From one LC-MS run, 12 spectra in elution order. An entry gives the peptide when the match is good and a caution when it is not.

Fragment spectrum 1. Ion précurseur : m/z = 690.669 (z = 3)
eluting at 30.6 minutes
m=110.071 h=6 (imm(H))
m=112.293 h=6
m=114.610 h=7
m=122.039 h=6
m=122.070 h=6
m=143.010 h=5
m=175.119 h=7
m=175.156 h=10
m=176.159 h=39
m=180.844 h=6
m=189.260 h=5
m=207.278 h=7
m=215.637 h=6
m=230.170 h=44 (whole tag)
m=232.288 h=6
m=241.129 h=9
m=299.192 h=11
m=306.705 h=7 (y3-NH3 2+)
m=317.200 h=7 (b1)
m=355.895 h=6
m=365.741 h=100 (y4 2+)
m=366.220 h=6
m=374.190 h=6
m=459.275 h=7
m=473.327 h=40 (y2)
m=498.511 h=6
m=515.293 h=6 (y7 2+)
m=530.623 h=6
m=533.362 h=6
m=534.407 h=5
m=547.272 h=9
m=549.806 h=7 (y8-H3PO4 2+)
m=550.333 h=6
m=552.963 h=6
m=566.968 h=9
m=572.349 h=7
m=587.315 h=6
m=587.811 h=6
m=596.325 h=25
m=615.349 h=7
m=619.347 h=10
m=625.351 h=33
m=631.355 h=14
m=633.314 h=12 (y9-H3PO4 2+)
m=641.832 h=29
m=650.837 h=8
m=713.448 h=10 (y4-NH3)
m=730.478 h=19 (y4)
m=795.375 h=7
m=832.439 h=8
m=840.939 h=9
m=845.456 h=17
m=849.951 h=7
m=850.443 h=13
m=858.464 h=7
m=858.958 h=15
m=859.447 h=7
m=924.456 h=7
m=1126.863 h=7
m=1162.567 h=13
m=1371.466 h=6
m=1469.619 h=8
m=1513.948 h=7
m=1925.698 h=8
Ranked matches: {"[TMT6plex]-SPHRS[Phospho]S[Phospho]PSDTRPK[TMT6plex]": "80%", "[TMT6plex]-S[Phospho]PHRSS[Phospho]PSDTRPK[TMT6plex]": "10%"}
The peaks do not settle the modification site.
Protein's organism: Homo sapiens
Precursor neutral mass: 2068.985 Da

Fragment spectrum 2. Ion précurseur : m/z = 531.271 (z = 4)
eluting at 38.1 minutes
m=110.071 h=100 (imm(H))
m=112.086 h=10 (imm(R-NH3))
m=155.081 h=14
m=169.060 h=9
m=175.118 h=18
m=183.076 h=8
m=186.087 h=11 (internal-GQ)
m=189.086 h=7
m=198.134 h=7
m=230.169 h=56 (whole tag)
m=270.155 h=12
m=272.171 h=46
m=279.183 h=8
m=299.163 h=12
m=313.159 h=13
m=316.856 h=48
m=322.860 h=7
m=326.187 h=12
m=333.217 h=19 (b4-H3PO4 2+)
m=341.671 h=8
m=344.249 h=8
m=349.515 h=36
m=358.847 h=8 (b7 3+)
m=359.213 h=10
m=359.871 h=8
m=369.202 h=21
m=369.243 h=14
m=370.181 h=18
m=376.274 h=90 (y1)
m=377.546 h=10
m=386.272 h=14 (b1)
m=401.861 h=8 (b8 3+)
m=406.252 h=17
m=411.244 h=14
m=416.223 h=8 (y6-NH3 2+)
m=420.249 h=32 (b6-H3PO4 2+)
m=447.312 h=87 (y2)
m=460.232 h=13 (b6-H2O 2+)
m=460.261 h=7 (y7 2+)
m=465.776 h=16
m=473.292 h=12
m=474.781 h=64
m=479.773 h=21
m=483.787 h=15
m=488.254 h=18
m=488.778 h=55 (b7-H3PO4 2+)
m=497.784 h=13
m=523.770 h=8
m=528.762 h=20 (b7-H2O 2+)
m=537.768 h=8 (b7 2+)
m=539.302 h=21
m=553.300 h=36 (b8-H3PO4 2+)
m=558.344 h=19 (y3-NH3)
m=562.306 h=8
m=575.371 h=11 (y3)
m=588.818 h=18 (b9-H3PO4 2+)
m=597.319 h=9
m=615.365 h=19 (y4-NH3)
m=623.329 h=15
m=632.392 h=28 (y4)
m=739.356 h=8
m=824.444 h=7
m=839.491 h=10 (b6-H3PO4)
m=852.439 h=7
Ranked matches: {"[TMT6plex]-RPLS[Phospho]SSHEASEGQAK[TMT6plex]": "85%", "[TMT6plex]-RPLSS[Phospho]SHEASEGQAK[TMT6plex]": "10%", "[TMT6plex]-RPLSSS[Phospho]HEASEGQAK[TMT6plex]": "5%"}
The peaks do not settle the modification site.
Calculated monoisotopic mass: 2121.0621 Da
Protein's organism: Homo sapiens
Precursor neutral mass: 2121.055 Da
Stretches of unproven order: P2-H7, A9-E11

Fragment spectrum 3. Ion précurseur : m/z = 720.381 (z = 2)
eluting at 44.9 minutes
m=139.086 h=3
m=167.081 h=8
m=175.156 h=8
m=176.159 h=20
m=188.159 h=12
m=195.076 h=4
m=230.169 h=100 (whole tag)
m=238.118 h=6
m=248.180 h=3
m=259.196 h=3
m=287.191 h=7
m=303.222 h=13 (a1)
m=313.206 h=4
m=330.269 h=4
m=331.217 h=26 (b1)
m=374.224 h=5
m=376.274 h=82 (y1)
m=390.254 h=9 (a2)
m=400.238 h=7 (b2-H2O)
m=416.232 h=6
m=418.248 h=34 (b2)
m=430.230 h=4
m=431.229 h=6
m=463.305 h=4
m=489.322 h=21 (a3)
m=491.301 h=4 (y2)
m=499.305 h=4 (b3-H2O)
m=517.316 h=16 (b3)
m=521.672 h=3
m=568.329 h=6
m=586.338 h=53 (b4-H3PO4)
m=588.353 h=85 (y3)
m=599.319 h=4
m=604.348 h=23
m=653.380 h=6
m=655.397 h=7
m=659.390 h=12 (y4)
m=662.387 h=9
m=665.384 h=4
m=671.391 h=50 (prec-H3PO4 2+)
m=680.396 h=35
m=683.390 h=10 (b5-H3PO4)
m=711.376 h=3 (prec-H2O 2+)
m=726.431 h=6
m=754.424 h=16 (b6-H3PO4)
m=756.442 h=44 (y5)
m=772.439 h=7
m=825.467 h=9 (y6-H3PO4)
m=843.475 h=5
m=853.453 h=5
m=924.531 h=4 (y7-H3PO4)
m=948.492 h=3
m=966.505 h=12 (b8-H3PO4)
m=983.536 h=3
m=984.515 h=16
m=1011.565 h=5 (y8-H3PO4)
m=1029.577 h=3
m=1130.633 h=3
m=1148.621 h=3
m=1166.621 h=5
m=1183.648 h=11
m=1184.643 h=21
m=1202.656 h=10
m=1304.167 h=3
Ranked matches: {"[TMT6plex]-TSVS[Phospho]PAPDK[TMT6plex]": "99%"}
Calculated monoisotopic mass: 1438.7475 Da
Protein's organism: Homo sapiens
Precursor neutral mass: 1438.747 Da
Stretches of unproven order: none

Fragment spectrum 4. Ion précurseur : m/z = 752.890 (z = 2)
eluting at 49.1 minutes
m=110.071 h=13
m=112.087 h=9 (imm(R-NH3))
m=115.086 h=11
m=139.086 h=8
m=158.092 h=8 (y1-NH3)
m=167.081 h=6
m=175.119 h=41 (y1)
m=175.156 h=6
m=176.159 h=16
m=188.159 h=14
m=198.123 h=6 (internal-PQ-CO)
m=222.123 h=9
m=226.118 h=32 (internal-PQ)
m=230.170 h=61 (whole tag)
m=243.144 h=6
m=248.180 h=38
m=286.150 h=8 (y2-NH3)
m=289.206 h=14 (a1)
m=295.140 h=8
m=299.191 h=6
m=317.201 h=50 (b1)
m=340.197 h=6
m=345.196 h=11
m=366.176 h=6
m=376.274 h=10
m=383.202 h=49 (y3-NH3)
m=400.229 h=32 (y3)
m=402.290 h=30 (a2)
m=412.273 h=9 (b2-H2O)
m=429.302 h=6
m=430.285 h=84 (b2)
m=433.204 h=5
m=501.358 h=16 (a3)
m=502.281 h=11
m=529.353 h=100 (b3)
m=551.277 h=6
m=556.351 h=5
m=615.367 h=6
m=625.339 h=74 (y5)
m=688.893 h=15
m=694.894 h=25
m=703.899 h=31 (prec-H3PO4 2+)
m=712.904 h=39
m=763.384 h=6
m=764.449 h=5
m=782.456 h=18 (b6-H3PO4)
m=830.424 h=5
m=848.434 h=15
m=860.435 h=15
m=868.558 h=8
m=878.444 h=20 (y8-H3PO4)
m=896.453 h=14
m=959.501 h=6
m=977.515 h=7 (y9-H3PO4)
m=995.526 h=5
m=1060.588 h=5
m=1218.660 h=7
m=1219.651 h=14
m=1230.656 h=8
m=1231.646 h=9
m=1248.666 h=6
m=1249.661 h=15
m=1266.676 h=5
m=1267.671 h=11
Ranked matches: {"[TMT6plex]-SIVPSS[Phospho]PQPQR": "85%", "[TMT6plex]-SIVPS[Phospho]SPQPQR": "15%"}
The peaks do not settle the modification site.
Calculated monoisotopic mass: 1503.7649 Da
Protein's organism: Homo sapiens
Precursor neutral mass: 1503.765 Da
Stretches of unproven order: P4-S6, P7-Q8, P9-Q10

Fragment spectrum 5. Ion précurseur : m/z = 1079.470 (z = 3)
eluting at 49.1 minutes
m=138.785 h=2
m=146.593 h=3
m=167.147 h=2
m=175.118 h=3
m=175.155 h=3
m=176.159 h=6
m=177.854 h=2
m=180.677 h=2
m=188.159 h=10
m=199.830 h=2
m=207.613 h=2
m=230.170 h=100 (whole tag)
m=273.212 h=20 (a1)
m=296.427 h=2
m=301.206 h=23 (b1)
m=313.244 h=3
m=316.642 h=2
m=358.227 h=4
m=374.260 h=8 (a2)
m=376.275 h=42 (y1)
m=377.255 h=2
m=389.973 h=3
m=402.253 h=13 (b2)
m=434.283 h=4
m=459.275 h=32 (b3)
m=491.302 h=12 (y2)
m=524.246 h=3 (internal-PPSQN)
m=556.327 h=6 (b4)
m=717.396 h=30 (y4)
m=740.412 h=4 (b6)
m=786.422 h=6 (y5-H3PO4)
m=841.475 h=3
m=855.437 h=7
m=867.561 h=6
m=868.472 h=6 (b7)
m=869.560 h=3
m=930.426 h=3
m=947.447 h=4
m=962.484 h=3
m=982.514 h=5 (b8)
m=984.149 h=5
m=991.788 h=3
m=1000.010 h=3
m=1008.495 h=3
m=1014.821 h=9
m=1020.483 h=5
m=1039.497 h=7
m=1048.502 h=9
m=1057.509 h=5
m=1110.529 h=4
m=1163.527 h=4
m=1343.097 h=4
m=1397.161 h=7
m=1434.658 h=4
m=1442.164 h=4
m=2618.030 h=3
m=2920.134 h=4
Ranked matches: {"[TMT6plex]-ATGPPSQNS[Phospho]NIGTGRGSEGDC[Carbamidomethyl]S[Phospho]PEDK[TMT6plex]": "45%", "[TMT6plex]-ATGPPSQNSNIGTGRGS[Phospho]EGDC[Carbamidomethyl]S[Phospho]PEDK[TMT6plex]": "25%", "[TMT6plex]-ATGPPSQNSNIGT[Phospho]GRGSEGDC[Carbamidomethyl]S[Phospho]PEDK[TMT6plex]": "15%", "something else": "15%"}
The peaks do not settle the modification site.
Protein's organism: Homo sapiens
Precursor neutral mass: 3235.388 Da

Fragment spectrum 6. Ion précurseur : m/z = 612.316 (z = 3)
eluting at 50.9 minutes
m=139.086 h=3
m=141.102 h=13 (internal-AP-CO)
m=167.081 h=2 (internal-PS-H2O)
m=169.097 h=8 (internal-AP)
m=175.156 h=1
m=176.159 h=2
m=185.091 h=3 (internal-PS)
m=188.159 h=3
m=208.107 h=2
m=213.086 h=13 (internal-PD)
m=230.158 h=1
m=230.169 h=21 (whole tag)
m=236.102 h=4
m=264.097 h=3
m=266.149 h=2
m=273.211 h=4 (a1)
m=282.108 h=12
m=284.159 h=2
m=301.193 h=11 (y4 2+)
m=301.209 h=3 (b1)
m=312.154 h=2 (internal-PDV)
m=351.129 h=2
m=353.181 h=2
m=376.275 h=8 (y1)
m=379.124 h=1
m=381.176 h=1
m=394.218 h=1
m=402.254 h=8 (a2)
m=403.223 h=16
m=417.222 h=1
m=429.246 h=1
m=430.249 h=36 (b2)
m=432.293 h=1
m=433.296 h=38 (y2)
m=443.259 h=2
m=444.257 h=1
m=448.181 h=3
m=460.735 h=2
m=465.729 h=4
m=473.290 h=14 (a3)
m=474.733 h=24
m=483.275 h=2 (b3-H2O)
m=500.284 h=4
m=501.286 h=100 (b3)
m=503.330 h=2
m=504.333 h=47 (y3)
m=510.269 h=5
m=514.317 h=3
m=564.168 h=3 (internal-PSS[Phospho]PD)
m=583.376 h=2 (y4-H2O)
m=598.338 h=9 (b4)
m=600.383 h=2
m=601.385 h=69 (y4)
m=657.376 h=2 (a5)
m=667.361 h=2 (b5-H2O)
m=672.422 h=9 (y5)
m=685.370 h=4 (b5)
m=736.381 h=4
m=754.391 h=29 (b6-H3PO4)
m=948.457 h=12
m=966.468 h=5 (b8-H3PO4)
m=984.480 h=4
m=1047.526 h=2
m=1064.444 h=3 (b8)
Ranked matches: {"[TMT6plex]-AEAPSS[Phospho]PDVAPAGK[TMT6plex]": "98%"}
Calculated monoisotopic mass: 1833.9279 Da
Protein's organism: Homo sapiens
Precursor neutral mass: 1833.926 Da
Stretches of unproven order: S6-D8

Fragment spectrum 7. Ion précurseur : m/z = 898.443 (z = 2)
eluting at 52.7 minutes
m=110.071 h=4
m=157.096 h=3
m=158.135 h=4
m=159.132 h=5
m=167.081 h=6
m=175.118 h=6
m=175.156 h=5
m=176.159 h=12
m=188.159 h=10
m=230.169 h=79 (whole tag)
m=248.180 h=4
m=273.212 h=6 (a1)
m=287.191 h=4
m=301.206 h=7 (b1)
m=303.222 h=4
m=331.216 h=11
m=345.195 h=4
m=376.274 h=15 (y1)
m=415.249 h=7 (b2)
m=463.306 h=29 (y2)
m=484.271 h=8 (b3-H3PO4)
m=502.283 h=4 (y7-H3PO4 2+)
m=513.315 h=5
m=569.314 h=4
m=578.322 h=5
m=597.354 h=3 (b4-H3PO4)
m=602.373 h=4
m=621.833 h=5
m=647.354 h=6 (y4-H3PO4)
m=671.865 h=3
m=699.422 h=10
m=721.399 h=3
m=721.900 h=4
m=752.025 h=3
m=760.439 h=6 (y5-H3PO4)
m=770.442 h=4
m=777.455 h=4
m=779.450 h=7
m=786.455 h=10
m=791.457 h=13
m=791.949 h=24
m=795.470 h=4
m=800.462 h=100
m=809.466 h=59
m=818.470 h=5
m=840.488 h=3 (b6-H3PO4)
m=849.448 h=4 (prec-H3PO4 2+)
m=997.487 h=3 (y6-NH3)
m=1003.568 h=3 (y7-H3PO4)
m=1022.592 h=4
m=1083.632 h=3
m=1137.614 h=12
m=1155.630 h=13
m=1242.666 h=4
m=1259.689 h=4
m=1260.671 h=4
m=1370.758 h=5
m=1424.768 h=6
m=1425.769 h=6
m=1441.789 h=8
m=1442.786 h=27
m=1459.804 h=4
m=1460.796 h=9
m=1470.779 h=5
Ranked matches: {"[TMT6plex]-ANS[Phospho]ISRLS[Phospho]DSK[TMT6plex]": "90%", "[TMT6plex]-ANSIS[Phospho]RLS[Phospho]DSK[TMT6plex]": "5%"}
The peaks do not settle the modification site.
Calculated monoisotopic mass: 1794.8684 Da
Protein's organism: Homo sapiens
Precursor neutral mass: 1794.871 Da
Stretches of unproven order: S3-D9

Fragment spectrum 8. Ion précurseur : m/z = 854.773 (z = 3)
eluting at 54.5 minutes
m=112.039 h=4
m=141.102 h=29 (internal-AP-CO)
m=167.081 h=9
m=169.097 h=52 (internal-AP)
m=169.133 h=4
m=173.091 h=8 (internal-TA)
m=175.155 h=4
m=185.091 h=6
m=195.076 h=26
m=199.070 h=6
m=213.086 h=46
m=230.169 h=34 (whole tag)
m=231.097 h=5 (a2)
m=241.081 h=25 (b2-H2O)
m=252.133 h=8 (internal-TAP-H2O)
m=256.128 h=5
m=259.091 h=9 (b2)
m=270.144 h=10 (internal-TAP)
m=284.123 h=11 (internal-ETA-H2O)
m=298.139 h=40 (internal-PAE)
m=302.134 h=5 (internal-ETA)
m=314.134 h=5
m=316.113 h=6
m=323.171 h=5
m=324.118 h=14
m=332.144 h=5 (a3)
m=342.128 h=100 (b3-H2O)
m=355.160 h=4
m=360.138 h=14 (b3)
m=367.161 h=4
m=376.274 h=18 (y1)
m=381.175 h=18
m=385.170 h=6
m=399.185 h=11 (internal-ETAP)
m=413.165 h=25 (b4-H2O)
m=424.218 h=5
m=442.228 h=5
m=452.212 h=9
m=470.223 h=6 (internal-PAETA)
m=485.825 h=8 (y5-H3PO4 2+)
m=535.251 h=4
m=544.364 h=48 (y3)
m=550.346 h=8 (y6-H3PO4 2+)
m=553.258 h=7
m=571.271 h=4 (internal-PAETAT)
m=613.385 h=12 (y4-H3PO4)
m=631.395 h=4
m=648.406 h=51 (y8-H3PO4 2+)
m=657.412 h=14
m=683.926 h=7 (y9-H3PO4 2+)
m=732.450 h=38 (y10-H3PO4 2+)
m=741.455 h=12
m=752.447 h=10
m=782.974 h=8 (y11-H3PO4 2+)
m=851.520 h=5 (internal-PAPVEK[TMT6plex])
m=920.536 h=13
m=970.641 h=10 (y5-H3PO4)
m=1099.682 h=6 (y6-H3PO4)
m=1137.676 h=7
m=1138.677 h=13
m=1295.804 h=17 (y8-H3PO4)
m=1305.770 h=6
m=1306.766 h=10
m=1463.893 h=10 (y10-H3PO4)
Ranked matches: {"[Acetyl]-SETAPAETATPAPVEK[TMT6plex]S[Phospho]PAK[TMT6plex]": "99%"}
Calculated monoisotopic mass: 2561.3032 Da
Protein's organism: Homo sapiens
Precursor neutral mass: 2561.297 Da
Stretches of unproven order: S1-E2, A4-S17, P18-A19

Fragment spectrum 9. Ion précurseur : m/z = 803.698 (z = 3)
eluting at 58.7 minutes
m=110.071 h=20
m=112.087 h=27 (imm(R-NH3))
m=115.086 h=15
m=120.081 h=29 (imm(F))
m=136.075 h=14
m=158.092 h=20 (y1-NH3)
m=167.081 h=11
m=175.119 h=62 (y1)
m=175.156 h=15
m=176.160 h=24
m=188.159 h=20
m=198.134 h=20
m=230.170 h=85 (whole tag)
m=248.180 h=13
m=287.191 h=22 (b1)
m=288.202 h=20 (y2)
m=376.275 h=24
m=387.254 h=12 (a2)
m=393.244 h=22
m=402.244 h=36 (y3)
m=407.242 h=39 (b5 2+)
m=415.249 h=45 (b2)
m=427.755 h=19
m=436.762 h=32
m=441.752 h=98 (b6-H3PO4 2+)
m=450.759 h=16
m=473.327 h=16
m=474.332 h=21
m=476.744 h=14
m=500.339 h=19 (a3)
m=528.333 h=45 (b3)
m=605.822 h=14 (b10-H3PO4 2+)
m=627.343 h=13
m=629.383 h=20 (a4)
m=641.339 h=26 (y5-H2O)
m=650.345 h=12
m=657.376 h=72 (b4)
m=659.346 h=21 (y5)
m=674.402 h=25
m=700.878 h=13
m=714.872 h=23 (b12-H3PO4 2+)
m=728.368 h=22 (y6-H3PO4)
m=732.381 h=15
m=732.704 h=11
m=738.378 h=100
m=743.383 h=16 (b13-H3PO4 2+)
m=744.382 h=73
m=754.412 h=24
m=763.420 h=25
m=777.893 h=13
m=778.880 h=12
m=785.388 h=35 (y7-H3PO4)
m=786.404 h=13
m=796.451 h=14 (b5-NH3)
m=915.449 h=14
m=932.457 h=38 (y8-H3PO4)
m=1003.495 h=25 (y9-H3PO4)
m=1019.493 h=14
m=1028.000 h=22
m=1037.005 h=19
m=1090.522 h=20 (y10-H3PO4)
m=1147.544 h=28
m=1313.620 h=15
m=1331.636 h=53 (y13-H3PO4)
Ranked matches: {"[TMT6plex]-GQLERS[Phospho]PSGSAFGS[Phospho]QENLR": "98%"}
Calculated monoisotopic mass: 2408.0726 Da
Protein's organism: Homo sapiens
Precursor neutral mass: 2408.072 Da
Stretches of unproven order: S6-S14, Q15-E16

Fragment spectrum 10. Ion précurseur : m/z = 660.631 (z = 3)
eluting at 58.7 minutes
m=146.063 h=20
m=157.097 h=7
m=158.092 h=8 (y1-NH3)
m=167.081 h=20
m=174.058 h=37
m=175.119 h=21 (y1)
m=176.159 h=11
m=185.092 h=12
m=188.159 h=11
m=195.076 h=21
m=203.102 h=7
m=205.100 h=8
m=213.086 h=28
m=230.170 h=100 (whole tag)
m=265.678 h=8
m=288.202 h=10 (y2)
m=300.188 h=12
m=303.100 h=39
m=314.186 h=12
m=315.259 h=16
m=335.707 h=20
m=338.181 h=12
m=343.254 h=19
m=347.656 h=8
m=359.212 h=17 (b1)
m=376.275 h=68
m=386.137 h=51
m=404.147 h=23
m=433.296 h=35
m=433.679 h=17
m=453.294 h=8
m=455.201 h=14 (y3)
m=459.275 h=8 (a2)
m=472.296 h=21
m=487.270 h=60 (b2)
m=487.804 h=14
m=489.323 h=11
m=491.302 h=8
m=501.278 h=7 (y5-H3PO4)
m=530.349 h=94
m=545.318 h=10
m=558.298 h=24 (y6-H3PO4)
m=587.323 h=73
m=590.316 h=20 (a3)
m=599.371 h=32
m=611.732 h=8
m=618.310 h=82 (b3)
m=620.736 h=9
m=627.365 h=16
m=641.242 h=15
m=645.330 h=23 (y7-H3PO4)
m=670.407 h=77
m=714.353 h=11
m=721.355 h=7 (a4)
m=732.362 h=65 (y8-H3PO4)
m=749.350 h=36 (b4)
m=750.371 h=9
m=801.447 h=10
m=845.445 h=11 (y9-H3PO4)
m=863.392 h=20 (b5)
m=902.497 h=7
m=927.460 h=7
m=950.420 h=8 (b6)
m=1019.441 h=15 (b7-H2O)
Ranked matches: {"[TMT6plex]-EQMMNSSISSGSGS[Phospho]LR": "60%", "[TMT6plex]-EQMMNSSISSGS[Phospho]GSLR": "35%"}
The peaks do not settle the modification site.
Protein's organism: Homo sapiens
Precursor neutral mass: 1978.871 Da

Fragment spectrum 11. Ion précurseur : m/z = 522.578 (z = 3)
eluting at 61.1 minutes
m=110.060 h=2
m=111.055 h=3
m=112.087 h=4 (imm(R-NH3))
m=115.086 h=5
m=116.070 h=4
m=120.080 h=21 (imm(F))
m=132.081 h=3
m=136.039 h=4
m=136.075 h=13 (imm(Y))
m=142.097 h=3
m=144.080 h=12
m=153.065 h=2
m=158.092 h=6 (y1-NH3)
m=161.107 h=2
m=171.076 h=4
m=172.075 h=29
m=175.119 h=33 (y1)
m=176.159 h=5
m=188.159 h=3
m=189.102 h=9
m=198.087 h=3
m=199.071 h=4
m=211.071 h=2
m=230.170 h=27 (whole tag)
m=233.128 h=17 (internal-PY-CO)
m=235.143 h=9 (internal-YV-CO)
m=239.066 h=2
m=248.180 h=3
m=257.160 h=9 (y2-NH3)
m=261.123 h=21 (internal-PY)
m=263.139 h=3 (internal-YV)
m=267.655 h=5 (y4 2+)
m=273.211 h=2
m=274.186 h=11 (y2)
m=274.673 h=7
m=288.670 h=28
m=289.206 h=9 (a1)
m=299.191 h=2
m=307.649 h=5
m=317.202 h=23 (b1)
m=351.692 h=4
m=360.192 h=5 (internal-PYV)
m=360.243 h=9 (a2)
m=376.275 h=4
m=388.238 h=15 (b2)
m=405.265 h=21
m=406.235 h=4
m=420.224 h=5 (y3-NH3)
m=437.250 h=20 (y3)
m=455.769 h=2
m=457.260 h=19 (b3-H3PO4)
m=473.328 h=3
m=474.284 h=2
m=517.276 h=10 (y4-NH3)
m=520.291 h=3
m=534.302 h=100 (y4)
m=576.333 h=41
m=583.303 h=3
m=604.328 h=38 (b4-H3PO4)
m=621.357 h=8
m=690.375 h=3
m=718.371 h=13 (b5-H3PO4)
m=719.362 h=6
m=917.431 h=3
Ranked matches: {"[TMT6plex]-SAS[Phospho]FNTDPYVR": "98%"}
Calculated monoisotopic mass: 1564.7126 Da
Protein's organism: Homo sapiens
Precursor neutral mass: 1564.712 Da
Stretches of unproven order: S3-D7

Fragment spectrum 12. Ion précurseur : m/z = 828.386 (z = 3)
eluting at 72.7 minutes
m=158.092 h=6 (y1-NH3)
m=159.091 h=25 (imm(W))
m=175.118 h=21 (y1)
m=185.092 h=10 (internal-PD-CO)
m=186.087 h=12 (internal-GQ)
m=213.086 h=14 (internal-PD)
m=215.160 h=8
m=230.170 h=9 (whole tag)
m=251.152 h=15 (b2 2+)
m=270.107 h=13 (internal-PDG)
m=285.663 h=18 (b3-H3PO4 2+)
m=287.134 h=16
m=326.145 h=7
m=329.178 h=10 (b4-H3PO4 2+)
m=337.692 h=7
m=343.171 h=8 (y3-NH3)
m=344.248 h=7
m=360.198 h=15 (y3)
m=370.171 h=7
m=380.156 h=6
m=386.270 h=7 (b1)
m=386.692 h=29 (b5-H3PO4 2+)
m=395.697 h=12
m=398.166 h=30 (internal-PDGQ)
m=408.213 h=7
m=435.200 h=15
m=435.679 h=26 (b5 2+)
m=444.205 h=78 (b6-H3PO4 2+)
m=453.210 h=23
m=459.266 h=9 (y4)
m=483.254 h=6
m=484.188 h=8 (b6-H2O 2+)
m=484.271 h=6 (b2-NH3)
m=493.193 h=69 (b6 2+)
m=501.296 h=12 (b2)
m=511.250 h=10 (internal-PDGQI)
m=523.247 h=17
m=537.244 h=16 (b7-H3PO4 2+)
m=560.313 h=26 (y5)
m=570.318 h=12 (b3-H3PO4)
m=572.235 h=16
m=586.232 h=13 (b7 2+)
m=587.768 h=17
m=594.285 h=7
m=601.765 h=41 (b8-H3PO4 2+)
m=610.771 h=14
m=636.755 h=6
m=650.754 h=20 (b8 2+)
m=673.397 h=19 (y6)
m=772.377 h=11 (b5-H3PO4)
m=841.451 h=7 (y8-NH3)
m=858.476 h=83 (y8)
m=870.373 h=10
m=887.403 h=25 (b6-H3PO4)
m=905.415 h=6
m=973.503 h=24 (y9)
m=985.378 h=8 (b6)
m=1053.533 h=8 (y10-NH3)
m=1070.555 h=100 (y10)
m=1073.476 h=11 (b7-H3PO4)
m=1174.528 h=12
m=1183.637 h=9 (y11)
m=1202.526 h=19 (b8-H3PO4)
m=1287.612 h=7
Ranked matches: {"[TMT6plex]-RDS[Phospho]SDDWEIPDGQITVGQR": "95%"}
Calculated monoisotopic mass: 2482.1329 Da
Protein's organism: Homo sapiens
Precursor neutral mass: 2482.136 Da
Stretches of unproven order: S3-D5, G12-Q13, G17-Q18

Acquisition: The sample was prepared from Homo sapiens. Tryptic phosphopeptides enriched by Fe(III)-IMAC, TMT 10-plex labeled, mixed, high pH C18 fractionated; nano LC-MS/MS on Q Exactive, MS2-based TMT quantitation. Experimental condition: material: biliary tract cancer cells; strain: KKU-055; time: 30 min; extract: Fe(III)-IMAC phosphopeptide enrichment. Proteins were digested with trypsin. Run on Q Exactive.